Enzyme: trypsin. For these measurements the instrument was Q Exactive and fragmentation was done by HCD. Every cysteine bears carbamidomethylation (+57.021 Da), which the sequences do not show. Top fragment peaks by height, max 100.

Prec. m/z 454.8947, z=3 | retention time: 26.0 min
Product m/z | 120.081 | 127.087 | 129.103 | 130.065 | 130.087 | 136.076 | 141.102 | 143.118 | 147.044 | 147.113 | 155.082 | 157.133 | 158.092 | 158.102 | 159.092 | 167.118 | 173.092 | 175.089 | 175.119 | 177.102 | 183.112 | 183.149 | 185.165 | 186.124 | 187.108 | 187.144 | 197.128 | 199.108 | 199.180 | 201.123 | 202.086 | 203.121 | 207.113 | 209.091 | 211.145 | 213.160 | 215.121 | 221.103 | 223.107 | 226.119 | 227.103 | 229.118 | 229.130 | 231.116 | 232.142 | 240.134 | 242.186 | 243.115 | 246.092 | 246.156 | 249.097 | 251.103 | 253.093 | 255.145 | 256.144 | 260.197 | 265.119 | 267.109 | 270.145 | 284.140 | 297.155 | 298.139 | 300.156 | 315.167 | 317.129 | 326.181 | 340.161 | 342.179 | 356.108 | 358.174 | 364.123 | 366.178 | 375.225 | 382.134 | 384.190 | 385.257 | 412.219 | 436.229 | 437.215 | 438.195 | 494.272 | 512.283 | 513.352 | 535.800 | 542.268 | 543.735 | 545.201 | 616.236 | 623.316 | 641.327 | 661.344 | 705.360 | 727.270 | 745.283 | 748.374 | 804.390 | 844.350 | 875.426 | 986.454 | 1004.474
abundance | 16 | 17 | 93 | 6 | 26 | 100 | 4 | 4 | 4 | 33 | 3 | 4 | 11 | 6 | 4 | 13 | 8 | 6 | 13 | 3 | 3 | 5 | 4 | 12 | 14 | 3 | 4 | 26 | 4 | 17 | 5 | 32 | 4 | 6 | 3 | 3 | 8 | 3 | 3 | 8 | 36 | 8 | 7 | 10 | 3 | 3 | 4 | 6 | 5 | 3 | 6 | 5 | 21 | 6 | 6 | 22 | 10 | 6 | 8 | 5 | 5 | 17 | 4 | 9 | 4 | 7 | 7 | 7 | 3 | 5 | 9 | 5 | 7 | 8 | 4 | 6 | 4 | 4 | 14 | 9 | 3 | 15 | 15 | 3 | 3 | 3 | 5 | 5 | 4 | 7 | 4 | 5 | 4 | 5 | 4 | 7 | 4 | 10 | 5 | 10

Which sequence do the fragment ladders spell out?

The neutral mass of the precursor (m/z 454.8947, 3+) is 1361.662 Da.

y series, reading in from the C-terminus, initial value water plus a proton (19.018):
y1 147.113: +128.095 = K
y2 260.197: +113.084 = L/I
y3 375.225: +115.028 = D
y4 512.283: +137.058 = H
y5 641.327: +129.044 = E
y6 804.390: +163.063 = Y
y7 875.426: +71.036 = A
y8 1004.474: +129.048 = E
Difference between MH+ and the last y ion: 358.20 = a gap that this step does not resolve

Result: <358.20>EAYEHDLK, incomplete where a mass is shown. Each L may be isoleucine.

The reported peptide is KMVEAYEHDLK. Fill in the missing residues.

The gap of 358.20 is KMV, calculated 358.204.
The peptide's calculated mass is 1361.665 Da.

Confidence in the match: 0.99
Peak identities:
147.11  y1
260.20  y2
375.23  y3
512.28  y4
641.33  y5
804.39  y6
875.43  y7
1004.47  y8
129.10  y1-H2O
130.09  y1-NH3
242.19  y2-H2O
494.27  y4-H2O
623.32  y5-H2O
986.45  y8-H2O
243.12  b2-NH3
542.27  b5-NH3
543.74  b9-NH3++
300.16  internal VEA
366.18  internal HDL
382.13  internal EHD
545.20  internal YEHD
136.08  immonium Y